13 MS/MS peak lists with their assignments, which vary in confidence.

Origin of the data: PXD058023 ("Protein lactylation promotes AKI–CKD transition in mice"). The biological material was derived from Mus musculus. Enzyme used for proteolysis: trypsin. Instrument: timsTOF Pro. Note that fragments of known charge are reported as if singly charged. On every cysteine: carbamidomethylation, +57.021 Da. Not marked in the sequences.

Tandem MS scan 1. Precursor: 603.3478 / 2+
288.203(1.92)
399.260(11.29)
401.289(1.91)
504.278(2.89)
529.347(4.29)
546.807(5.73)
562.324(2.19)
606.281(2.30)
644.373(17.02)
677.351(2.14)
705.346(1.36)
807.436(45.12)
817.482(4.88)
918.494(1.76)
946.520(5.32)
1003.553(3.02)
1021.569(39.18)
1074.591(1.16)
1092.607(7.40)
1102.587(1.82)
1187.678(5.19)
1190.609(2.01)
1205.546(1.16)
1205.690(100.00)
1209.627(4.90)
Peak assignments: nothing assigned
Ranked matches: no reliable match

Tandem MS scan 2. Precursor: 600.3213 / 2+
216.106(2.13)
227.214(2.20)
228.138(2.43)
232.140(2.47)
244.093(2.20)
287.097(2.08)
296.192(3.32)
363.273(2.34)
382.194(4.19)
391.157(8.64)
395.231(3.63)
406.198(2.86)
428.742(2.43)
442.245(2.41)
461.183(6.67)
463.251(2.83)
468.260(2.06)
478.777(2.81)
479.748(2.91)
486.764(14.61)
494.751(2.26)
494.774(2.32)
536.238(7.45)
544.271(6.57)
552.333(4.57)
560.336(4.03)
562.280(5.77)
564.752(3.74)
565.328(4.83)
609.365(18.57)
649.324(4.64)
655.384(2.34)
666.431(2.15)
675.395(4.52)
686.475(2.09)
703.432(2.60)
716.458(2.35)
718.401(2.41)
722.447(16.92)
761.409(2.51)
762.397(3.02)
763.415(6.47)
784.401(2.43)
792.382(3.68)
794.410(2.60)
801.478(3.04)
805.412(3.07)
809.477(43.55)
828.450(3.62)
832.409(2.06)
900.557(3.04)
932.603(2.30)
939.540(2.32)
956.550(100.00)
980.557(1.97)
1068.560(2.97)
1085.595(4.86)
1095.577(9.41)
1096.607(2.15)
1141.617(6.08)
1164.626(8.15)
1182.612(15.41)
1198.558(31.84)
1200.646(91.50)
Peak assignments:
395.231	y3 +TFK
609.365	y4 +K(+86.04)
722.447	y5 +L
809.477	y6 +S
956.550	y7 +F
478.777	y7^2+
1085.595	y8 +E
244.093	b2 +NE
391.157	b3 +F
805.412	b6 +SLK(+86.04)
1068.560	y8-17
Ranked matches:
* NEFSLK(+86.04)TFK | 90%

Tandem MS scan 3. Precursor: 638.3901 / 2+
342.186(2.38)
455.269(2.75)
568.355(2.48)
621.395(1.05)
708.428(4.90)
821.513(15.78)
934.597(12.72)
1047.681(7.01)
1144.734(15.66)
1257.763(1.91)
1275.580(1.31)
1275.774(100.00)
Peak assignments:
621.395	y4
708.428	y5 +S
821.513	y6 +I
934.597	y7 +L
1047.681	y8 +I
1144.734	y9 +P
342.186	b3 +MPI
455.269	b4 +L
568.355	b5 +I
1275.774	parent
Ranked matches:
* MPILISK(+86.04)IFK | 85%

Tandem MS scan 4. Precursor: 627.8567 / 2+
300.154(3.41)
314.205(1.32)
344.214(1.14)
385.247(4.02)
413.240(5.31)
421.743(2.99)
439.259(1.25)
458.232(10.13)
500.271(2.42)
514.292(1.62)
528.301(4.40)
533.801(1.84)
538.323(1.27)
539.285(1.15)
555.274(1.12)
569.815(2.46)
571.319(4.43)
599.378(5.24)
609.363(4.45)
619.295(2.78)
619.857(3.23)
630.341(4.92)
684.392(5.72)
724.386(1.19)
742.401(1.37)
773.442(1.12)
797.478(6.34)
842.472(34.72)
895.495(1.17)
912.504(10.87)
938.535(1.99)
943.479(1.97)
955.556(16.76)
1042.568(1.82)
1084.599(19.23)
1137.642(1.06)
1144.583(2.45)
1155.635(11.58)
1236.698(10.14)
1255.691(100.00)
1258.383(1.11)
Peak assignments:
458.232	y4
571.319	y5 +L
842.472	y7 +K(+86.04)G
421.743	y7^2+
955.556	y8 +L
1084.599	y9 +E
1155.635	y10 +A
300.154	b3 +VAE
413.240	b4 +L
684.392	b6 +K(+86.04)G
797.478	b7 +L
912.504	b8 +D
938.535	y8-17
533.801	y9-18^2+
609.363	b5-18
385.247	a4
500.271	int K(+86.04)GLD
528.301	int AELK(+86.04)
Ranked matches:
* VAELK(+86.04)GLDPAR | 90%

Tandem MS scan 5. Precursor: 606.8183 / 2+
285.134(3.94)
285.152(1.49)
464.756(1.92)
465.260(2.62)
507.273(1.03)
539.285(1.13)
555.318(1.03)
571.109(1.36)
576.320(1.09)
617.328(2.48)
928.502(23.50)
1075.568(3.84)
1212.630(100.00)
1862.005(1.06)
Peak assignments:
928.502	y7
464.756	y7^2+
1075.568	y8 +F
285.134	b2 +HF
1212.630	parent
Ranked matches:
* HFPK(+86.04)HAAYR | 35%

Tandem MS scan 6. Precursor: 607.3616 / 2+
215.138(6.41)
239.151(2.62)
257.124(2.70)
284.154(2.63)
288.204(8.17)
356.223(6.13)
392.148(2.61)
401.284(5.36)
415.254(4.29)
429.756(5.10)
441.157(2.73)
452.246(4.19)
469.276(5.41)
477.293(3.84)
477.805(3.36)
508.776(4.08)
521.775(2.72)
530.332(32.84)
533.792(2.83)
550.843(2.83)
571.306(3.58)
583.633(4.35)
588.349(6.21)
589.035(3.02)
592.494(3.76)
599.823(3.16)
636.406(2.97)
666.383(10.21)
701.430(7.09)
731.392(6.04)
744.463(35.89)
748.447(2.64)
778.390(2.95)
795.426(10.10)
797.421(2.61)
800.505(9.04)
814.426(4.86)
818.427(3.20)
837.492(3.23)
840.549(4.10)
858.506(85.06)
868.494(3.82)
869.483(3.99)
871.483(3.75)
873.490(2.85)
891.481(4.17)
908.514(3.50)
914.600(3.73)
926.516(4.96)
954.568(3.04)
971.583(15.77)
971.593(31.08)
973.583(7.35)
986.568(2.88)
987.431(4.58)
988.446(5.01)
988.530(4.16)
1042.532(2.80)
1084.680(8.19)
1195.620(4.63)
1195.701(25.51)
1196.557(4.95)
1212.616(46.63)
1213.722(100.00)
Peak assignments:
288.204	y2 +IR
401.284	y3 +I
530.332	y4 +E
744.463	y5 +K(+86.04)
858.506	y6 +N
429.756	y6^2+
971.593	y7 +I
1084.680	y8 +L
356.223	b3 +ELI
926.516	b7
954.568	y7-17
477.293	y7-18^2+
452.246	b4-18
666.383	b5-18
795.426	b6-18
908.514	b7-18
215.138	a2
1213.722	parent
571.306	int INK(+86.04)E
Ranked matches:
* ELINK(+86.04)EIIR | 45%
* ELLNK(+86.04)EILR | 45%

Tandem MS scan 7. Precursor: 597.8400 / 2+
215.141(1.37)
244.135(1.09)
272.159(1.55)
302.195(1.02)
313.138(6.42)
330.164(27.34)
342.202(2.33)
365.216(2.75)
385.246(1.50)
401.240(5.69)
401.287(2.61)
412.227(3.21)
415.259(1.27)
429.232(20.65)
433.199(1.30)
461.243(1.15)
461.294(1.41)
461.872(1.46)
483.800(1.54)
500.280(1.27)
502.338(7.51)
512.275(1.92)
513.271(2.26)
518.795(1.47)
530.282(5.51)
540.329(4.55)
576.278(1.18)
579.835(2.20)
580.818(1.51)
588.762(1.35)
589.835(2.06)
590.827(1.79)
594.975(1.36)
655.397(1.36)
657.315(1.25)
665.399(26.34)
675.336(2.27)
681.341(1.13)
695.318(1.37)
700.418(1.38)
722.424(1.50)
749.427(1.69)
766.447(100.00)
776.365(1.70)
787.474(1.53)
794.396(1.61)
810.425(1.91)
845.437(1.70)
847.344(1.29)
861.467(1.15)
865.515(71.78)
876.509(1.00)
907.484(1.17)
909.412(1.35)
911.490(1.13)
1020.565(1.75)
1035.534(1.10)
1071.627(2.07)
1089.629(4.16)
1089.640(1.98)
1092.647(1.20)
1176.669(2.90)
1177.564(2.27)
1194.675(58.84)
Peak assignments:
401.287	y3 +LLR
502.338	y4 +T
665.399	y5 +Y
766.447	y6 +T
865.515	y7 +V
540.329	y8^2+ +K(+86.04)
330.164	b2 +DK(+86.04)
429.232	b3 +V
530.282	b4 +T
794.396	b6 +YT
907.484	b7 +L
1020.565	b8 +L
749.427	y6-17
313.138	b2-17
512.275	b4-18
675.336	b5-18
401.240	a3
1194.675	parent
215.141	int TL
415.259	int K(+86.04)VT
Ranked matches:
* DK(+86.04)VTYTLLR | 90%

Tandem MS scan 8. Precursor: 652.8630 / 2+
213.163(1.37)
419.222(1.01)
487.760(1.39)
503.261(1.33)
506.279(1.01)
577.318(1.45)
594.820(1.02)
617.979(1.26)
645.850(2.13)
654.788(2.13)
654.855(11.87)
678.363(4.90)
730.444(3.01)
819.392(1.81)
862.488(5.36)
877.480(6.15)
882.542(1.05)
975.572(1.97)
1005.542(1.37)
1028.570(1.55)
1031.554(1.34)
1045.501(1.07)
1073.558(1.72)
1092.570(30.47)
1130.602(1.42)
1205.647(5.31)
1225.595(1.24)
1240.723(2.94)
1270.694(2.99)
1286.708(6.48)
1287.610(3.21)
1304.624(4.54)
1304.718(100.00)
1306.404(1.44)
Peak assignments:
730.444	y5
877.480	y6 +M(+15.99)
1005.542	y7 +Q
1092.570	y8 +S
1205.647	y9 +L
213.163	b2 +VL
1031.554	b8
1130.602	b9 +V
1028.570	y8-64
594.820	y9-17^2+
1304.718	parent
Ranked matches:
* VLSQM(+15.99)EK(+86.04)IVR | 85%

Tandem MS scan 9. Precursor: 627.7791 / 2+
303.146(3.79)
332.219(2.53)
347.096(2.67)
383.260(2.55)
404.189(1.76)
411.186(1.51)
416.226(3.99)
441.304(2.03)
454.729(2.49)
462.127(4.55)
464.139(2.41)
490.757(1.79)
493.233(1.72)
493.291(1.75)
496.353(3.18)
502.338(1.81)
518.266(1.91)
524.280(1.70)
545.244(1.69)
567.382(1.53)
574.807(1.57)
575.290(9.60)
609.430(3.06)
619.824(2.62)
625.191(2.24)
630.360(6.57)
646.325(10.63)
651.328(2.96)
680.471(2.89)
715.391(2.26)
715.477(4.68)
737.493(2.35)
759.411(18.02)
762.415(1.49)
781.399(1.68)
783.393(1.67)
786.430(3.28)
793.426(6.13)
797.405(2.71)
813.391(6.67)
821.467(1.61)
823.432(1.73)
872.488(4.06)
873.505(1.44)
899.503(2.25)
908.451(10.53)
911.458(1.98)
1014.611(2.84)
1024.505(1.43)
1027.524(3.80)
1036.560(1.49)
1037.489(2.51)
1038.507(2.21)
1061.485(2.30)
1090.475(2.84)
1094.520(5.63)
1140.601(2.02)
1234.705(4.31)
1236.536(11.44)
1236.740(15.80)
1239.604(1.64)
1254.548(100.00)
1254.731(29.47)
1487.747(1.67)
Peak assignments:
303.146	y2 +HF
416.226	y3 +L
630.360	y4 +K(+86.04)
793.426	y5 +Y
908.451	y6 +D
454.729	y6^2+
1037.489	y7 +E
1094.520	y8 +G
347.096	b3 +CGE
462.127	b4 +D
625.191	b5 +Y
545.244	b8^2+ +K(+86.04)LH
1254.548	parent
Ranked matches:
* CGEDYK(+86.04)LHF | 40%

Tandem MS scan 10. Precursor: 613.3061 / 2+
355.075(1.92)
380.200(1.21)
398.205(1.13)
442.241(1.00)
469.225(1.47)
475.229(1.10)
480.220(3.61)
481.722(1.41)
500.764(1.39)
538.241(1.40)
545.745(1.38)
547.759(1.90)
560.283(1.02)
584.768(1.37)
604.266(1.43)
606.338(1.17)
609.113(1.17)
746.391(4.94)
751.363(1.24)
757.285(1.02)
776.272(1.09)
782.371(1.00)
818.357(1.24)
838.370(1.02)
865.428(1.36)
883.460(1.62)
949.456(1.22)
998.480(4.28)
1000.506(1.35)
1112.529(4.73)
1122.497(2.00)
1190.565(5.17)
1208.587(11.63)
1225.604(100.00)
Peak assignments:
746.391	y5
883.460	y6 +H
998.480	y7 +D
1112.529	y8 +N
480.220	b4
751.363	b6 +GK(+86.04)
865.428	b7 +N
547.759	y8-18^2+
1225.604	parent
Ranked matches:
* LNDHGK(+86.04)NWR | 40%

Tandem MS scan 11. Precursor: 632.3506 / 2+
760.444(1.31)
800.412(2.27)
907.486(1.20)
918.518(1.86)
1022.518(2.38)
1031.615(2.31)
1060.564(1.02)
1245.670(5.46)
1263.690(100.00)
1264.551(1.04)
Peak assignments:
907.486	y7
1022.518	y8 +D
800.412	b6
1060.564	b8 +LF
1263.690	parent
Ranked matches:
* KLDNK(+86.04)DLFGK | 40%

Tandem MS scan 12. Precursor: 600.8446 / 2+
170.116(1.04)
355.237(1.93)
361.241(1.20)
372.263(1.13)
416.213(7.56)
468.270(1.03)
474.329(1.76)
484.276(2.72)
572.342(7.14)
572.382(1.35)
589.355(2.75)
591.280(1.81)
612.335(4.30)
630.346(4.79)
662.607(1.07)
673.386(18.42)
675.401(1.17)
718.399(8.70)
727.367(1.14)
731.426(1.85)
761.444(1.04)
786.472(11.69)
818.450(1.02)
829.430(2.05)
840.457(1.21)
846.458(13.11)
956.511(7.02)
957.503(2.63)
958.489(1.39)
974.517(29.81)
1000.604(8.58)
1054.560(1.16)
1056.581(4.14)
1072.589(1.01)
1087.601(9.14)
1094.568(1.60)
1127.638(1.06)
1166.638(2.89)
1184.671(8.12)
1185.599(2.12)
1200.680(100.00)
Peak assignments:
361.241	y2 +K(+86.04)K
474.329	y3 +I
589.355	y4 +D
718.399	y5 +E
846.458	y6 +Q
974.517	y7 +Q
1087.601	y8 +I
355.237	b3 +LIQ
612.335	b5 +QE
727.367	b6 +D
840.457	b7 +I
829.430	y6-17
956.511	y7-18
957.503	y7-17
1200.680	parent
Ranked matches:
* LIQQEDIK(+86.04)K | 85%
* LIQQEDIKK(+86.04) | 5%

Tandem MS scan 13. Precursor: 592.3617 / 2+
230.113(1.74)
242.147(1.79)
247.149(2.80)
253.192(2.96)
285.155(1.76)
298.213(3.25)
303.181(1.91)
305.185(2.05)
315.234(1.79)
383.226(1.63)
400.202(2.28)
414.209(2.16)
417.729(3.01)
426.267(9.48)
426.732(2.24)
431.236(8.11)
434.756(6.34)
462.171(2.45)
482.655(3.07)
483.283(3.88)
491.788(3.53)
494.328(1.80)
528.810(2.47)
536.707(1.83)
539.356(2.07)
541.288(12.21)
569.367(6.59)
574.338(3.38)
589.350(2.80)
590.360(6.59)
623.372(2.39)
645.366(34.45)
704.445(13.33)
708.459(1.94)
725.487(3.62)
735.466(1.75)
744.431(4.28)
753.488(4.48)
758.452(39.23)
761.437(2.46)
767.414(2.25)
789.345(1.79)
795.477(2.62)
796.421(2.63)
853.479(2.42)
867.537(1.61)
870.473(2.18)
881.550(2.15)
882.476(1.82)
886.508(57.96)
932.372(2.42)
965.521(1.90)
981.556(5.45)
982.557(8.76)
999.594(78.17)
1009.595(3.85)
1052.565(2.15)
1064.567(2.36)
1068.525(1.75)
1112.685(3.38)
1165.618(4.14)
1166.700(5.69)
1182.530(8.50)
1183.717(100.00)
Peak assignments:
303.181	y2 +QR
431.236	y3 +Q
645.366	y4 +K(+86.04)
758.452	y5 +L
886.508	y6 +Q
999.594	y7 +L
1112.685	y8 +I
298.213	b3 +AIL
426.267	b4 +Q
539.356	b5 +L
753.488	b6 +K(+86.04)
881.550	b7 +Q
1009.595	b8 +Q
414.209	y3-17
982.557	y7-17
491.788	y7-17^2+
735.466	b6-18
1183.717	parent
569.367	int LQLK(+86.04)
Ranked matches:
* AILQLK(+86.04)QQR | 90%